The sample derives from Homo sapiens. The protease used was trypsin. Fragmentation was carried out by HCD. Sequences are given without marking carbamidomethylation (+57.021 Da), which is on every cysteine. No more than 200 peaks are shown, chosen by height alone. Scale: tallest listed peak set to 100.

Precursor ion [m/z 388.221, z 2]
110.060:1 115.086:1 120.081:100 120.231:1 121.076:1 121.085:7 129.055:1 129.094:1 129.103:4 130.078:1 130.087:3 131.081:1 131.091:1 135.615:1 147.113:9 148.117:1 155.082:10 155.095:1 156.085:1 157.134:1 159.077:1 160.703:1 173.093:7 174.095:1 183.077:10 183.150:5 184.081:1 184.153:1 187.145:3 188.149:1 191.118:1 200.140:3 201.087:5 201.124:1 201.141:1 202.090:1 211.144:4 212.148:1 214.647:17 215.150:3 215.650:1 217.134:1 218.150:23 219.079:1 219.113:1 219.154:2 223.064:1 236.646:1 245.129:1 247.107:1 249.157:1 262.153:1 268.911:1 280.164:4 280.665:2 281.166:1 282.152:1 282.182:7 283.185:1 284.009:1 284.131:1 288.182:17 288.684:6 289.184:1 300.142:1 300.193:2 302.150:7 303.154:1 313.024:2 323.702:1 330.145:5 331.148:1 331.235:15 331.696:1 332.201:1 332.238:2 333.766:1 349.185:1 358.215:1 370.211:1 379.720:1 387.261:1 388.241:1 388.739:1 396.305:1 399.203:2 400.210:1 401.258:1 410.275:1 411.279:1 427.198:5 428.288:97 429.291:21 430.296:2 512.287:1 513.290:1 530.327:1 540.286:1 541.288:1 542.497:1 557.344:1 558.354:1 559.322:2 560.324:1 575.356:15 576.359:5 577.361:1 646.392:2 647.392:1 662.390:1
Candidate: EAFPLAK
Confidence: 99%
Alternative assignments: nothing close
Modifications: none
Intensity explained: 89%
Cleavages seen: 6 of 6
Protein: DNA-binding protein RFX5 (RFX5, P48382)
Location: 576-582
Protein's organism: Homo sapiens
Observed mass: 774.427 Da
Stretches of unproven order: none
Assignments: 120.081 (imm F); 121.085 (imm F isotope); 129.103 (y1-H2O+); 130.087 (y1-NH3+); 131.091 (y1-NH3+ isotope); 147.113 (y1+); 148.117 (y1+ isotope); 173.093 (a2+); 174.095 (a2+ isotope); 183.077 (b2-H2O+); 183.150 (internal-PL-CO); 184.081 (b2-H2O+ isotope); 184.153 (internal-PL-CO isotope); 191.118 (internal-AF-CO); 200.140 (y2-H2O+); 201.087 (b2+); 201.124 (y2-NH3+); 201.141 (y2-H2O+ isotope); 202.090 (b2+ isotope); 211.144 (internal-PL); 212.148 (internal-PL isotope); 214.647 (y4++); 215.150 (y4++ isotope); 215.650 (y4++ 2nd isotope); 217.134 (internal-FP-CO); 218.150 (y2+); 219.113 (internal-AF); 219.154 (y2+ isotope); 245.129 (internal-FP); 282.182 (internal-PLA); 283.185 (internal-PLA isotope); 288.182 (y5++); 288.684 (y5++ isotope); 289.184 (y5++ 2nd isotope); 323.702 (y6++); 330.145 (b3-H2O+); 331.148 (b3-H2O+ isotope); 331.235 (y3+); 332.238 (y3+ isotope); 358.215 (internal-FPL); 410.275 (y4-H2O+); 411.279 (y4-H2O+ isotope); 427.198 (b4-H2O+); 428.288 (y4+); 429.291 (y4+ isotope); 430.296 (y4+ 2nd isotope); 540.286 (b5-H2O+); 541.288 (b5-H2O+ isotope); 575.356 (y5+); 576.359 (y5+ isotope); 577.361 (y5+ 2nd isotope); 646.392 (y6+); 647.392 (y6+ isotope)